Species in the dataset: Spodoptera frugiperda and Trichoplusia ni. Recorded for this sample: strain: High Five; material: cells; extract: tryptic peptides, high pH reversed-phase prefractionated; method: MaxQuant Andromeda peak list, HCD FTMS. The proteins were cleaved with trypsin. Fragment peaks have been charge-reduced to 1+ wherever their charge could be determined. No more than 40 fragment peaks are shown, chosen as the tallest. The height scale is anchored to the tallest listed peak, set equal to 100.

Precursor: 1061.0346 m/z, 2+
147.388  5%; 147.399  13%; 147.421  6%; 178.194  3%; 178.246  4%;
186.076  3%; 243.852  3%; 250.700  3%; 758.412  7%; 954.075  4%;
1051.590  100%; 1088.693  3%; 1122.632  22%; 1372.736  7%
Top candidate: SLSSSTWSYAPPVGAGAGAGGLK
Confidence: 60%
Observed mass: 2120.055 Da
Assignments:
mz,ion
758.412,y10
1051.590,y13
1122.632,y14
1372.736,y16